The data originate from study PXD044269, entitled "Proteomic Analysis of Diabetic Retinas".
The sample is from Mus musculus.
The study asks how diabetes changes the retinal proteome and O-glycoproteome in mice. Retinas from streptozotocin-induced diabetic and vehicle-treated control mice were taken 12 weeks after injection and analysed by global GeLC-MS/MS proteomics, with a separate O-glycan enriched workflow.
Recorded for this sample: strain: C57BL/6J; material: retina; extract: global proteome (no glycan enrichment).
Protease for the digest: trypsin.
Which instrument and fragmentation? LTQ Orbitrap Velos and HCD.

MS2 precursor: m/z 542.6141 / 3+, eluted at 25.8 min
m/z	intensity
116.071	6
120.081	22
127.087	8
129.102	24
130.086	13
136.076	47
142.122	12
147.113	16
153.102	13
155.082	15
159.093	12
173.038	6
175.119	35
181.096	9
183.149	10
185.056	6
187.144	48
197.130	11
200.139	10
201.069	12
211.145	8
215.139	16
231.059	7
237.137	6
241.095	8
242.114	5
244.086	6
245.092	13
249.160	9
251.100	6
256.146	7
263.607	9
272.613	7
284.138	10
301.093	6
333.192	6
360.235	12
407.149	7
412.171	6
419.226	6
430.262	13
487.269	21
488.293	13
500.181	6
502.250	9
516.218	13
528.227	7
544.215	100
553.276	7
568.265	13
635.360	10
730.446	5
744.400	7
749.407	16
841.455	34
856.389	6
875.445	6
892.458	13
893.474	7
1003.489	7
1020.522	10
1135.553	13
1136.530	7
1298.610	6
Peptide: ITIYDQE[+14.0157]NFQGKR
Posterior probability: 90%
Lower-ranked matches: n/a
Mods: methylation on E7 | Chemical formula: C72H112N20O23 | Calculated mass: 1624.8209 Da | Precursor mass error: -0.3 ppm | Intensity explained: 35% | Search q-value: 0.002 | Taxon: Mus musculus | Residues the ladder does not order: I1-T2, G11-K12
Peak annotations: a2+ = 187.144, immonium Y = 136.076, y1+ = 175.119, immonium F = 120.081, y6+ = 749.407, b2+ = 215.139, y7+ = 892.458, y9+ = 1135.553, y4+ = 488.293, y3+ = 360.235, b2-H2O+ = 197.130, y5+ = 635.360, y8+ = 1020.522, y8-NH3++ = 502.250, y8-NH3+ = 1003.489, y7-NH3+ = 875.445, y10+ = 1298.610